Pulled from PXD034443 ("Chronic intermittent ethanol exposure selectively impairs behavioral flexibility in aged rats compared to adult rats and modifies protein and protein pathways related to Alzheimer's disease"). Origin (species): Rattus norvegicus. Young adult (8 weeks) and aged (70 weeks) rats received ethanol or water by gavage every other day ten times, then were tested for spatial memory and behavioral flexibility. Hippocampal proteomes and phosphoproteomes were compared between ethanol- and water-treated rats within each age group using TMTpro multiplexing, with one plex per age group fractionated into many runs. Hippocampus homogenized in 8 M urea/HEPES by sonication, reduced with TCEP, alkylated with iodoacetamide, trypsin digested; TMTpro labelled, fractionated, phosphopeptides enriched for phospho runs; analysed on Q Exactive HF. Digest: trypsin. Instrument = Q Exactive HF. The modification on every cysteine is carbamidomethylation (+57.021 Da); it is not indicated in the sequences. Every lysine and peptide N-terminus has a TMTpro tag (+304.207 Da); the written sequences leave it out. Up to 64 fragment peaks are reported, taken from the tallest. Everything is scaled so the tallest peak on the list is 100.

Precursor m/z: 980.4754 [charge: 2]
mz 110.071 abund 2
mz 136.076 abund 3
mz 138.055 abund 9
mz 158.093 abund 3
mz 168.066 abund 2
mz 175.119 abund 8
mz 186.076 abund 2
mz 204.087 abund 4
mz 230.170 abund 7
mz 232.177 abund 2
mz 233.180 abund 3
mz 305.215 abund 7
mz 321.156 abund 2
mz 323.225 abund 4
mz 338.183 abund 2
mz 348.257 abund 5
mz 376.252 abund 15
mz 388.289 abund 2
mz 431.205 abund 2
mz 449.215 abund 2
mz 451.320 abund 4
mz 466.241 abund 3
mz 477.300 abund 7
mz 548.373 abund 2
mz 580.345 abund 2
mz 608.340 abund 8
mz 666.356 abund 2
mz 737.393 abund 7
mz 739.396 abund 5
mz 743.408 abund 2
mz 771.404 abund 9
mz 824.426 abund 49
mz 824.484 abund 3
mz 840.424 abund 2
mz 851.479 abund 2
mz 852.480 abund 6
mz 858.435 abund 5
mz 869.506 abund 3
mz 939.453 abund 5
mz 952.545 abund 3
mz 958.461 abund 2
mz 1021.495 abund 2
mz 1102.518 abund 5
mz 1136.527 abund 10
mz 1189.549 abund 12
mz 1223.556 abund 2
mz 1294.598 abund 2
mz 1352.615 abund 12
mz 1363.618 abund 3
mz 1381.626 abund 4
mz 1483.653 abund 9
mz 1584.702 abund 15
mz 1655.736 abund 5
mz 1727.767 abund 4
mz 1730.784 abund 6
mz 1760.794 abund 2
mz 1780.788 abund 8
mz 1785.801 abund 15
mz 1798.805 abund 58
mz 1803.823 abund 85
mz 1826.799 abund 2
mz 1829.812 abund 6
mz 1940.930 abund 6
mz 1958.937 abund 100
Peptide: ATMYSYDSASIQYR
ID confidence: very strong, 99%
Modified residues: only the fixed ones
Monoisotopic mass: 1958.9369 Da
Precursor mass error: -0.3 ppm
Matched intensity: 38%
Bond coverage: 13 of 13
Source protein: Gamma-aminobutyric acid receptor subunit beta-1 (Gabrb1, P15431)
Protein's organism: Rattus norvegicus
What each peak is:
  824.43 y7
  1584.70 y13
  376.25 b1
  1189.55 y10
  1352.62 y11
  1136.53 b7
  771.40 b4
  1483.65 y12
  175.12 y1
  608.34 b3
  737.39 y6
  477.30 b2
  305.22 tag ion
  858.44 b5
  348.26 a1
  939.45 y8
  1102.52 y9
  1381.63 b10
  1363.62 b10-H2O
  136.08 imm Y
  466.24 y3
  158.09 y1-NH3
  666.36 y5
  1294.60 b9
  1223.56 b8
  338.18 y2
  580.35 a3
  840.42 b5-H2O
  449.22 y3-NH3
  321.16 y2-NH3
  743.41 a4
  1021.50 b6